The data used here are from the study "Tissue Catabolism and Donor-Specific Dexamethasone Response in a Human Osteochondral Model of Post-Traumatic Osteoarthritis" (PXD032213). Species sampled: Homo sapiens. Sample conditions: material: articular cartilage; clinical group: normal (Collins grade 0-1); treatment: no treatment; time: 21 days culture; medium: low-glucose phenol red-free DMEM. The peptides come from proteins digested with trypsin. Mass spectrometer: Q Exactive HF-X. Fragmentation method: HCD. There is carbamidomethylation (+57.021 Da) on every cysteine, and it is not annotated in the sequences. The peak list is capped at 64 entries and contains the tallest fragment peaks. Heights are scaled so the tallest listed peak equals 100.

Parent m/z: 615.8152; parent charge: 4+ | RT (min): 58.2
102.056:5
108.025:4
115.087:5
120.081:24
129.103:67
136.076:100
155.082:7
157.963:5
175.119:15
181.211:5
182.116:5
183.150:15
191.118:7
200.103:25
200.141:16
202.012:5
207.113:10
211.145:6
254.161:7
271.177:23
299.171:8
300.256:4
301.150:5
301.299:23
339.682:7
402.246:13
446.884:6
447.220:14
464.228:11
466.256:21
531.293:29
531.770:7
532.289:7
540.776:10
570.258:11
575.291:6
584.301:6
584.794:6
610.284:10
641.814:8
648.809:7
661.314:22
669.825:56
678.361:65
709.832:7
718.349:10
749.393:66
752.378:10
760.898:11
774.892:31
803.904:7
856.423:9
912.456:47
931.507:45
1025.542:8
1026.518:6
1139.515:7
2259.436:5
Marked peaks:
- imm E, 102.056
- imm F, 120.081
- imm Y, 136.076
- internal GP, 155.082
- y1, 175.119
- internal PI-CO, 183.150
- b2, 200.141
- internal PI, 211.145
- internal PR, 254.161
- y2-NH3, 271.177
- y5^2+, 339.682
- y3, 402.246
- b13^3+, 446.884
- y4, 531.293
- b10-H2O^2+, 531.770
- b10^2+, 540.776
- b11-H2O^2+, 575.291
- b13-NH3^2+, 661.314
- b13^2+, 669.825
- y5, 678.361
- b14-NH3^2+, 709.832
- b14^2+, 718.349
- y6, 749.393
- b15^2+, 774.892
- b16^2+, 856.423
- y7, 912.456
- y8, 1025.542
Peptide: AKPRPNSAEESNGPIYAFENLR
Conf.: 0.99
Alternatives: nothing close
Modified residues: none
Molecular formula: C107H166N32O35
Calculated monoisotopic mass: 2459.2193 Da
Mass error: +5.0 ppm
Protein: Cartilage intermediate layer protein 1 (CILP, O75339)
Position in protein: 879-900
Species: Homo sapiens
Neutral mass: 2459.232 Da
Termini: one end was not made by the enzyme